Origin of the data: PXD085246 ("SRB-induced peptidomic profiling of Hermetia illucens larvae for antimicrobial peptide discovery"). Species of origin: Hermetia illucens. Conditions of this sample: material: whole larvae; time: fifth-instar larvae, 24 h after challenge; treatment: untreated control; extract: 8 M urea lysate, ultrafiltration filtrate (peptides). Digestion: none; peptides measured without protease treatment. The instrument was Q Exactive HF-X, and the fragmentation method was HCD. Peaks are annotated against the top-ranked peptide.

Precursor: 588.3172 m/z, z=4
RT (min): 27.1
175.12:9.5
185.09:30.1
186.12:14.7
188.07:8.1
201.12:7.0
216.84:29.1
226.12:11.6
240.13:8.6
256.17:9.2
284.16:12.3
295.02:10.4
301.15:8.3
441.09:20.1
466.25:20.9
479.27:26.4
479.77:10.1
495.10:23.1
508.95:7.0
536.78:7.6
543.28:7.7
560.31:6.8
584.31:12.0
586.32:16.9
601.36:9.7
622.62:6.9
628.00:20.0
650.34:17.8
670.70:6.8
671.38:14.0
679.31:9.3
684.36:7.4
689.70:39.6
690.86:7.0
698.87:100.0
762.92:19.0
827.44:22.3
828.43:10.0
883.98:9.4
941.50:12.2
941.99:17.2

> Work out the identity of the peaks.
175.12 = y1, 479.27 = y8^2, 536.78 = y9^2, 586.32 = y10^2, 650.34 = y11^2, 698.87 = y12^2, 466.25 = y12^3, 762.92 = y13^2, 508.95 = y13^3, 827.44 = y14^2, 883.98 = y15^2, 941.50 = y16^2, 628.00 = y16^3, 670.70 = y17^3, 689.70 = y18^3, 185.09 = b2, 284.16 = b3, 584.31 = b6, 256.17 = a3, 186.12 = int(GK), 226.12 = int(PQ), 301.15 = int(GKD), 941.99 = y16^2 iso1

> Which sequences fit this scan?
{"(ac)-AAVGKDIEKPQVDSSTTHRIR": "high"}

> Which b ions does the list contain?
b2, b3 and b6.